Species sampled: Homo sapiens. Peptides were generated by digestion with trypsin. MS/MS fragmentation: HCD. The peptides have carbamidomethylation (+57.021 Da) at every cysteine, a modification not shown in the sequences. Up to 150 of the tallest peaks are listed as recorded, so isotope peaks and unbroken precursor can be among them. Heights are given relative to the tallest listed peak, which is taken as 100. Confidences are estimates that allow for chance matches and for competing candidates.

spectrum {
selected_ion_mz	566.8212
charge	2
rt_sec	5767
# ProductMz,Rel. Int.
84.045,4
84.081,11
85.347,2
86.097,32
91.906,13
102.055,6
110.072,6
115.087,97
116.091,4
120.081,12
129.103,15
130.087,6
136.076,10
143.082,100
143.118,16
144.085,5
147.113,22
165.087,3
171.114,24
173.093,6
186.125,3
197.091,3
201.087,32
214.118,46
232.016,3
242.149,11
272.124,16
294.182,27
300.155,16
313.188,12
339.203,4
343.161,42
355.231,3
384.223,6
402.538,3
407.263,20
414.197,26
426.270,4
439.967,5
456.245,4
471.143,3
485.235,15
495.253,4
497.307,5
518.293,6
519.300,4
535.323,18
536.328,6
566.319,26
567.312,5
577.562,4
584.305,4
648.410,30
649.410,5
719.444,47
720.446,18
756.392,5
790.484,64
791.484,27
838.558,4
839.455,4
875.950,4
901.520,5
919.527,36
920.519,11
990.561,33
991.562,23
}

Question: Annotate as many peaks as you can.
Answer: y1 (147.113), y2 (294.182), y3 (407.263), y4 (535.323), y5 (648.410), y6 (719.444), y7 (790.484), y8 (919.527), y9 (990.561), b1 (143.082), b2 (214.118), b3 (343.161), b4 (414.197), b5 (485.235), b8 (839.455), y1-18 (129.103), y1-17 (130.087), y4-17 (518.293), y8-18 (901.520), a1 (115.087), a2 (186.125), int. AE-28 (173.093), int. AE (201.087), int. LQ (242.149), int. AEA (272.124), int. ALQ (313.188), int. LQI (355.231), int. AALQ (384.223), int. ALQI (426.270), immonium E-18 (84.045), immonium K-17 (84.081), immonium L/I (86.097), immonium E (102.055), immonium F (120.081), a1+i (116.091), b1+i (144.085), y4-17+i (519.300), y4+i (536.328), y5+i (649.410), y6+i (720.446), y7+i (791.484), y9+i (991.562)

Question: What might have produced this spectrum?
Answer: (carb)-VAEAALQIFK
Confidence: 0.99
Lower-ranked matches: none

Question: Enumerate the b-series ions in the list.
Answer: b1, b2, b3, b4, b5 and b8.

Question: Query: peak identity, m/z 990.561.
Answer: The ion y9 accounts for m/z 990.561: the last 9 residues (AEAALQIFK), charge 1+.

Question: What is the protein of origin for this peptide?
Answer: Sister chromatid cohesion protein PDS5 homolog B (PDS5B, Q9NTI5), residues 684 to 693.